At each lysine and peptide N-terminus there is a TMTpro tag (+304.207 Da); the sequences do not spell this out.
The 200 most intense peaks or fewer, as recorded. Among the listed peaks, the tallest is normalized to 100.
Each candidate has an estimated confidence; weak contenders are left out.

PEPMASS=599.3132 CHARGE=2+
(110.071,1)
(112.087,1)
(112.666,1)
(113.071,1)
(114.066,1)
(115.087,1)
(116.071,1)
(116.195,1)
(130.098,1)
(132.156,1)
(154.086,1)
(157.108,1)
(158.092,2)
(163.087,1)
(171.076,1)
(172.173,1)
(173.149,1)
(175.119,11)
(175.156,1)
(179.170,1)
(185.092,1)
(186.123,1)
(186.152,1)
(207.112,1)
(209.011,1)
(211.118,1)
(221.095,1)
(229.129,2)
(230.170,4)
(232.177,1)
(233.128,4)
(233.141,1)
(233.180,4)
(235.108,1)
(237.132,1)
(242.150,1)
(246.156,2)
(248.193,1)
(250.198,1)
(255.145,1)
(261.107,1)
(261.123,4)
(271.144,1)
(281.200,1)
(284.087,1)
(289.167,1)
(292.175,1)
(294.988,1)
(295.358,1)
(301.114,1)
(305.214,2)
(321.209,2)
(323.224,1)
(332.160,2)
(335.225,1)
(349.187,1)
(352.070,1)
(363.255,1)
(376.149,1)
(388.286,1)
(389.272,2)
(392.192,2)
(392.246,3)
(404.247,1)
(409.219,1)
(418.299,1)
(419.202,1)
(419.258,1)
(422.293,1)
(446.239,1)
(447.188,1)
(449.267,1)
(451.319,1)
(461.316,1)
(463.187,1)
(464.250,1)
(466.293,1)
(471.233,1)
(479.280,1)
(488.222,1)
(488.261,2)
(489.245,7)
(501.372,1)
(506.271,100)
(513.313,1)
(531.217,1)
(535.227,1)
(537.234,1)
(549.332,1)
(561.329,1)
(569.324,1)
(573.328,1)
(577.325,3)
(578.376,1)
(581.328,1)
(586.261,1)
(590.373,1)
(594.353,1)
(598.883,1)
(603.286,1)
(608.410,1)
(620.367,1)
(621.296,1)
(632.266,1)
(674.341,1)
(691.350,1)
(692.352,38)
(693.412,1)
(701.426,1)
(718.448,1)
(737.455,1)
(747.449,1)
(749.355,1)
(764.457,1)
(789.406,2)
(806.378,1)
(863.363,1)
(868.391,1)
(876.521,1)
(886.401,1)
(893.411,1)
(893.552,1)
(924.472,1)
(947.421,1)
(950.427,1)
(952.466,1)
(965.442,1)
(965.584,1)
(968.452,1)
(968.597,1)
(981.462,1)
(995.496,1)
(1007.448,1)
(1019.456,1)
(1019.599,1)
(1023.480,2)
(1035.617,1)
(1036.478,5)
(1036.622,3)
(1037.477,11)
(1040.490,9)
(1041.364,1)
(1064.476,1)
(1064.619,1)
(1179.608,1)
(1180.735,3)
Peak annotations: y1 +R at 175.119, y2 +A at 246.156, y3 +Y at 409.219, y4 +P at 506.271, y5 +D at 621.296, y6 +Q at 749.355, y7 +G at 806.378, b1 +S at 392.246, b2 +G at 449.267, b3 +Q at 577.325, b4 +D at 692.352, b5 +P at 789.406, b6 +Y at 952.466, y1-H2O at 157.108, y1-NH3 at 158.092, y2-NH3 at 229.129, y3-NH3 at 392.192, y4-H2O at 488.261, y4-NH3 at 489.245, y5-H2O at 603.286, b4-H2O at 674.341, a3 at 549.332, a6 at 924.472, internal-YA-CO at 207.112, internal-PY-CO at 233.128, internal-YA at 235.108, internal-PY at 261.123, internal-GQD at 301.114, internal-PYA at 332.160, internal-DPY at 376.149, internal-DPYA at 447.188, imm. R-NH3 at 112.087, whole tag at 305.214
Likeliest peptide: SGQDPYAR (prob. 99%)
PTMs: only the fixed ones; Molecular formula: C45[13C]7H81N13[15N]2O17; Mass error: +0.7 ppm; Share of listed intensity explained: 70%; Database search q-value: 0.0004; Protein's organism: Mus musculus

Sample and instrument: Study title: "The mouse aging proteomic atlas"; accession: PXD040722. The sample originates from Mus musculus. The sample: strain: C57BL/6J; genotype: wild type; mixed in run: ages 6, 15, 24 and 30 months. Proteins were proteolysed with trypsin. Acquisition was done on Orbitrap Fusion Lumos.